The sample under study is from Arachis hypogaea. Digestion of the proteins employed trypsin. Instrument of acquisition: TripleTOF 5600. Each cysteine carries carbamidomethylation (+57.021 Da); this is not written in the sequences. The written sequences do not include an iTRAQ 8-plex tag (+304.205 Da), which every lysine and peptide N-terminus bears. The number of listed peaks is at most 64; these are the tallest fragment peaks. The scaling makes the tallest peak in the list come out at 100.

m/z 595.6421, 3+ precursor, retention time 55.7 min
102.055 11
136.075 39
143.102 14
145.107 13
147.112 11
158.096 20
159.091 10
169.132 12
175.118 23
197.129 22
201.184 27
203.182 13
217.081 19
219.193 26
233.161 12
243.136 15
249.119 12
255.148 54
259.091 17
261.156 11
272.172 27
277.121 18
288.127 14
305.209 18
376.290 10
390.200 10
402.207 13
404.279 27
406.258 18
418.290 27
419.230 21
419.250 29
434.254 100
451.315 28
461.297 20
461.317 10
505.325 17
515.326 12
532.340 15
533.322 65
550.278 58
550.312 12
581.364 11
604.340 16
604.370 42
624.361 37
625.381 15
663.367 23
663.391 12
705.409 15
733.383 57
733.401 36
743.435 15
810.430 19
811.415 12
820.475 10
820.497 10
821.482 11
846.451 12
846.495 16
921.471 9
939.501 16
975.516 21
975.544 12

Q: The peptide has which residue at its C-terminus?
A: Arginine (R)

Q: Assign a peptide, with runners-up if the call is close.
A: EVAELEFLMFPR - 99%

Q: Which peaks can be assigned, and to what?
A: E immonium at 102.06, y_1 at 175.12, y_2-NH3 at 255.15, y_2 at 272.17, int(LEF) at 390.20, y_3-NH3 at 402.21, a_1 at 406.26, b_1 at 434.25, a_2 at 505.33, b_2 at 533.32, y_4 at 550.28, y_5 at 663.37, a_4 at 705.41, b_4 at 733.40, y_6 at 810.43, b_5 at 846.50, y_7-H2O at 921.47, b_6 at 975.54

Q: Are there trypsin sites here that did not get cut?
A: No missed sites.

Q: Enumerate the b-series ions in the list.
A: b1, b2, b4, b5 and b6.